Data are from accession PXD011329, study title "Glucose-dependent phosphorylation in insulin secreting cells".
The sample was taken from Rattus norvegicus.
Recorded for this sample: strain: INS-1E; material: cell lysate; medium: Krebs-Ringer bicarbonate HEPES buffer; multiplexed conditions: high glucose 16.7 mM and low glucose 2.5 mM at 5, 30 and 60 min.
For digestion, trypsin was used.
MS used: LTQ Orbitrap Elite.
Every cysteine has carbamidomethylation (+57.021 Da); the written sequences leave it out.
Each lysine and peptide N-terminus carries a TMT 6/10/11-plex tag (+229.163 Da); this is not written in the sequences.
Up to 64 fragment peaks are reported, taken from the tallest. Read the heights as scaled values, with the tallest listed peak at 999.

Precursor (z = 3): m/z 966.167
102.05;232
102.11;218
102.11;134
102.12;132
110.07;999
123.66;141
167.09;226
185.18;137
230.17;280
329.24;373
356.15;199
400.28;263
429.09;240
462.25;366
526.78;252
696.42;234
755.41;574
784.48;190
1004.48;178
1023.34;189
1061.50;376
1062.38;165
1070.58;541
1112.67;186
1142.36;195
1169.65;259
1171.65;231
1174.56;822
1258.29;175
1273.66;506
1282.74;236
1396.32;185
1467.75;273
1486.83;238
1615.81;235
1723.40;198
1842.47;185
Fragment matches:
E immonium: 102.05
H immonium: 110.07
intact tag: 230.17
b1: 329.24
PEE internal: 356.15
b2: 400.28
b5: 755.41
y10: 1061.50
b8: 1070.58
b9: 1169.65
y11: 1174.56
Assignment: VAPEEVSEVIFGHVLTAGCGQNPTR (probable, 90%)
Elemental formula: C123[13C]4H203N34[15N]O40S
Intensity explained: 47%
Stretches of unproven order: P3-E5, V6-E8, I10-V14, T16-R25